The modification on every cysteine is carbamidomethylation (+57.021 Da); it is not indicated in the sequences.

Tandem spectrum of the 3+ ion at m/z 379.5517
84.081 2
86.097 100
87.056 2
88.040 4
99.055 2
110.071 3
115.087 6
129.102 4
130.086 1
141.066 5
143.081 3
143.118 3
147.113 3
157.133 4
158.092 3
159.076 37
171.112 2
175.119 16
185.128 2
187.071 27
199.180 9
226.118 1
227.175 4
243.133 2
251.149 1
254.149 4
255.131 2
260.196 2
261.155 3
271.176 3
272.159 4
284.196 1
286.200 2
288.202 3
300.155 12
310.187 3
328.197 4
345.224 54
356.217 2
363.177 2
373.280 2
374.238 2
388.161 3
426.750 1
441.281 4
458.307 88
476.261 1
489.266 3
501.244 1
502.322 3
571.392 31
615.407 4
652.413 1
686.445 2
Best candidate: NGIHIIDLNK
Chance of being right: 99%
Other contenders: none found
Chemical formula: C50H85N15O15
Monoisotopic mass: 1135.6350 Da
Mass error: -1.5 ppm
Matched intensity: 26%
Bonds covered: 5 of 9
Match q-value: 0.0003
Protein: Small ribosomal subunit protein uS2 (rpsB, D8DTE4)
Protein positions: 36-45
Neutral mass: 1135.633 Da
Interpreted peaks: y1 +K (147.113), y2 +N (261.155), y3 +L (374.238), y4 +D (489.266), y7++ +HII (426.750), y1-H2O (129.102), y1-NH3 (130.086), a1 (87.056), imm(K-NH3) (84.081), imm(L/I) (86.097), imm(D) (88.040), imm(H) (110.071)
Probably co-isolated: DAILGIR/2 at m/z 379.23, with y1 (175.119), b2 (187.071), y2 (288.202), b3 (300.155), y3 (345.224), y4 (458.307), y5 (571.392)

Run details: Sample origin: Segatella baroniae B14. Recorded for this sample: strain: B14; material: cells; medium: M2-B. Digestion: trypsin. The instrument was Q Exactive HF, and the fragmentation method was HCD.